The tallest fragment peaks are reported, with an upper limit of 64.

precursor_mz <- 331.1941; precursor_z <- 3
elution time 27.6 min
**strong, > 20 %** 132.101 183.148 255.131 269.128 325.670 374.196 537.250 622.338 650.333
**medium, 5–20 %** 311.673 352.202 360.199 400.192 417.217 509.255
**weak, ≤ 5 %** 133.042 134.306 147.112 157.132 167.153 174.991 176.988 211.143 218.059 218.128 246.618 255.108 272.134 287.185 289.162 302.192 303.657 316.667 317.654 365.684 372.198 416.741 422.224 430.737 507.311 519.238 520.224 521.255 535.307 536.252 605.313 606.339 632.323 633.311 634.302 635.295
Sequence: DRQHLPLI, probability 99%
Calculated mass: 990.5611 Da
Matched intensity: 78%
Bonds covered: 6 of 7
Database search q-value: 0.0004
Source protein: Fibrinogen alpha chain (FGA, P02671)
Position in protein: 217-224
Measured neutral mass: 990.560 Da
Cleavage: one end was not made by the enzyme
Fragment ions: 537.250 [b4], 650.333 [b5], 325.670 [b5(2+)], 269.128 [b4(2+)], 374.196 [b6(2+)], 622.338 [a5], 183.148 [int(LP-28)], 132.101 [y1], 509.255 [a4], 400.192 [b3], 272.134 [b2], 211.143 [int(LP)], 430.737 [b7(2+)], 520.224 [b4-17], 535.307 [int(RQHL)], 519.238 [b4-18], 422.224 [b7-17(2+)], 255.108 [b2-17], 632.323 [b5-18], 633.311 [b5-17], 365.684 [b6-17(2+)], 316.667 [b5-18(2+)], 372.198 [a3]

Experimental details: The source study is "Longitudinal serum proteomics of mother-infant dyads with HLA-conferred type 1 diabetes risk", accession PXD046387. Source species: Homo sapiens. Conditions of this sample: material: cord blood serum; clinical group: HLA-conferred type 1 diabetes risk; time: birth. Digestion: trypsin. Acquisition details: instrument Q Exactive HF, fragmentation HCD.